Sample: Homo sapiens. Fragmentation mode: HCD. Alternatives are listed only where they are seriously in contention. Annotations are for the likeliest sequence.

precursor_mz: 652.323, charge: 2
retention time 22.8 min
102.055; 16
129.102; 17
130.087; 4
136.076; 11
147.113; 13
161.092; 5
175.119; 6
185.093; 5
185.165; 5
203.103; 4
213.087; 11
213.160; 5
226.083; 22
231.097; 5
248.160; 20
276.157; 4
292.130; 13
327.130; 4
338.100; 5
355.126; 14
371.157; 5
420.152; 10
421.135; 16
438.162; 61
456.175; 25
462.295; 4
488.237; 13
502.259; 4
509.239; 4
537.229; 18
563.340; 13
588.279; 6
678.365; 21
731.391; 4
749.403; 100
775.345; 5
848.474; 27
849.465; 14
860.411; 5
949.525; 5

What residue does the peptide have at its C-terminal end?
Residue: lysine (K).

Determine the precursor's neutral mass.
M = (m/z − 1.00728) × 2 = 1302.631 Da.

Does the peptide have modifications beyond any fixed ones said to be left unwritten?
Yes; cyclisation to pyroglutamate on the N-terminus.

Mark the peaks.
102.06 is immonium E, 129.10 is y1-H2O, 130.09 is y1-NH3, 147.11 is y1, 185.09 is int. TT-H2O, 203.10 is int. TT, 213.09 is int. ET-H2O, 226.08 is b2, 231.10 is int. ET, 248.16 is y2, 327.13 is a3, 338.10 is b3-NH3, 355.13 is b3, 438.16 is b4-H2O, 456.18 is b4, 462.30 is y4, 537.23 is b5-H2O, 563.34 is y5, 678.37 is y6, 731.39 is y7-H2O, 749.40 is y7, 848.47 is y8, 949.53 is y9

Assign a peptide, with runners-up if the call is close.
* [-17.0265]-QNETVADTTLTK: 99%

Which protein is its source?
Echinoderm microtubule-associated protein-like 4 (EML4, Q9HC35), residues 872 to 883.

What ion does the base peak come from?
mz=749.403; ion=y7; description=the last 7 residues (ADTTLTK), charge 1+

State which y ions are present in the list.
y1, y2, y4, y5, y6, y7, y8 and y9.